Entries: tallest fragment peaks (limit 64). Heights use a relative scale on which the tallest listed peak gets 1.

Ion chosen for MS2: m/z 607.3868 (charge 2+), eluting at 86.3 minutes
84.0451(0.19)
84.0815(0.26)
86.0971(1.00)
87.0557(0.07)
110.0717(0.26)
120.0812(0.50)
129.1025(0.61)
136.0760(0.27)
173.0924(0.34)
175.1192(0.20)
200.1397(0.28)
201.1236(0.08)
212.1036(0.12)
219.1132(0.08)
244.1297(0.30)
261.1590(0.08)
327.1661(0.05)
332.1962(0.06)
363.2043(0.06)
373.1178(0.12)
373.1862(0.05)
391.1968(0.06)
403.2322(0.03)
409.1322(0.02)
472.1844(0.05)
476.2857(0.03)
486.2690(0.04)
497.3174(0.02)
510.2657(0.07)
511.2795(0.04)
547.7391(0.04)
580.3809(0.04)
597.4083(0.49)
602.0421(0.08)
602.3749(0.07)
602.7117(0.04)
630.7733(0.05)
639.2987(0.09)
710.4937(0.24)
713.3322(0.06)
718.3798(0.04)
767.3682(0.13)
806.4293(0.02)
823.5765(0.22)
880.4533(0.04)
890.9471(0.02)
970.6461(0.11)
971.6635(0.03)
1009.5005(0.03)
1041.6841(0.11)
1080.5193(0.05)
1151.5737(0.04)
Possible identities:
  TAAFLLPVIIR (99%)
Chemical formula: C59H100N14O13
Calculated mass: 1212.7594 Da
Precursor error: -0.3 ppm
Protein: Probable ATP-dependent RNA helicase DDX59 (Ddx59, Q9DBN9)
Protein positions: 254-264
Protein's organism: Mus musculus
Precursor neutral mass: 1212.759 Da
Matched peaks: [(86.10, "immonium L/I"), (120.08, "immonium F"), (597.41, "y5"), (173.09, "b2"), (244.13, "b3"), (710.49, "y6"), (823.58, "y7"), (175.12, "y1"), (970.65, "y8"), (1041.68, "y9"), (261.16, "internal-FL"), (219.11, "internal-AF"), (391.20, "b4"), (363.20, "a4"), (332.20, "internal-AFL"), (373.19, "b4-H2O"), (580.38, "y5-NH3"), (486.27, "b5-H2O"), (403.23, "internal-AAFL")]

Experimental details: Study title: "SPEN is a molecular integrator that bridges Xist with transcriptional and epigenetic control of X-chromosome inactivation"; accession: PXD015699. Material from Mus musculus was analysed. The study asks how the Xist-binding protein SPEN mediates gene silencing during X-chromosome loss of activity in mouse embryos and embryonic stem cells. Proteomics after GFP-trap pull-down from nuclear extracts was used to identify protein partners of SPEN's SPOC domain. The sample: material: nuclear extract; extract: GFP-trap immunoprecipitate. Enzymatic digestion was performed using trypsin. MS/MS on Q Exactive HF-X, fragmentation by HCD.